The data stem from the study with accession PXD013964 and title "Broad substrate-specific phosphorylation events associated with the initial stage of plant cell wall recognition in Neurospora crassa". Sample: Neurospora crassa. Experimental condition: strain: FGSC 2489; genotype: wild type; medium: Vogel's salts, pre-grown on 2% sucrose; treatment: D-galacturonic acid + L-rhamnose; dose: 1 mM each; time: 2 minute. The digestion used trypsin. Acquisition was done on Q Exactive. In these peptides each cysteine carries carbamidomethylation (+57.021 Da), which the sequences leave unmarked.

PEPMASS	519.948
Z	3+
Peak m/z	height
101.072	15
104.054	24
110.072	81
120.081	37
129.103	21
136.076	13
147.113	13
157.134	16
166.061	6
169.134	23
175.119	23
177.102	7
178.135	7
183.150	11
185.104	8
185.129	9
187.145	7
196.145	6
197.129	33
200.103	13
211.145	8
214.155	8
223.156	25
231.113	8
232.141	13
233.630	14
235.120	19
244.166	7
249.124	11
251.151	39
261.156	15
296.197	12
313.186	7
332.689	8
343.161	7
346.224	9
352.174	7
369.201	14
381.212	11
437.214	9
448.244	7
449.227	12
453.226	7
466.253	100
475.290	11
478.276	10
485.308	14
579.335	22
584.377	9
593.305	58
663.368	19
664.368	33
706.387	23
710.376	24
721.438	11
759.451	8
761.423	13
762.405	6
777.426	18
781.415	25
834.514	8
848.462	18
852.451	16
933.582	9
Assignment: HLLNDLAAMLPHGR
Match confidence: very high
Mods: none
Calculated mass: 1556.8246 Da
Bond coverage: 11 of 13
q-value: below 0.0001
From protein: Ribosome biogenesis protein BRX1 (NCU01524, Q1K5J6)
Position in protein: 52-65
Observed mass: 1556.822 Da
Residues the ladder does not order: H1-L2, L3-N4
What each peak is: {"y1": 175.119, "y2": 232.141, "y3": 369.201, "y3 2+": 185.104, "y4": 466.253, "y4 2+": 233.630, "y5": 579.335, "y6": 710.376, "y7": 781.415, "y8": 852.451, "b2": 251.151, "b4": 478.276, "b5": 593.305, "b6": 706.387, "b7": 777.426, "b8": 848.462, "y3-NH3": 352.174, "y4-H2O": 448.244, "y4-NH3": 449.227, "b3-H2O": 346.224, "a2": 223.156, "int LA-CO": 157.134, "int LP-CO": 183.150, "int LA": 185.129, "int LP": 211.145, "int PH": 235.120, "int LND": 343.161, "immonium M": 104.054, "immonium H": 110.072}